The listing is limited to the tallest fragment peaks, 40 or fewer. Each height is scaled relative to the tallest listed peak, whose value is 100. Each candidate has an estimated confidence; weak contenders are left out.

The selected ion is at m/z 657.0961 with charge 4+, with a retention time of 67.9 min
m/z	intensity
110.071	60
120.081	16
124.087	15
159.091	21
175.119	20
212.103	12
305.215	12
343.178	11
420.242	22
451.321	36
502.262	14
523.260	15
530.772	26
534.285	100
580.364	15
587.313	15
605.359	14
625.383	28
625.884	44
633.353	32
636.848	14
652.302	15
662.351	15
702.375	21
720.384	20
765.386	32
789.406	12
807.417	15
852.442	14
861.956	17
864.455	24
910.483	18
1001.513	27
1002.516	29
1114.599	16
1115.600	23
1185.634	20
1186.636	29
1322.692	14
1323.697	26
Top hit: [TMTpro]-DNVSSPGGATIHALHVLESGGFR
Confidence: very strong, 99%
PTMs: a TMTpro tag on the N-terminus
Monoisotopic mass: 2624.3632 Da
Explained intensity: 60%
Bonds covered: 14 of 22
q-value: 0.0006
Protein: Pyrroline-5-carboxylate reductase 1, mitochondrial (PYCR1, P32322)
Precursor neutral mass: 2624.355 Da
Order not fixed by the main ion series: P6-I11, S19-F22
Annotation: imm. H 110.07, imm. F 120.08, y(1)+ 175.12, int. PGG 212.10, intact tag 305.22, b(1)+ 420.24, y(5)+ 523.26, b(2)+ 534.29, a(3)+ 605.36, b(3)+ 633.35, y(6)+ 652.30, b(4)-H2O+ 702.38, b(4)+ 720.38, y(7)+ 765.39, b(5)-H2O+ 789.41, b(5)+ 807.42, y(17)-H2O++ 852.44, y(8)+ 864.46, y(9)+ 1001.51, y(9)+ iso1 1002.52, y(10)+ 1114.60, y(11)+ 1185.63, y(12)+ 1322.69

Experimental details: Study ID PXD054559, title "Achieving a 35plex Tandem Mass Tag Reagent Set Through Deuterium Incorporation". Sample origin: Homo sapiens. The sample: material: cells. The peptides result from digestion with trypsin. Fragmentation technique: HCD.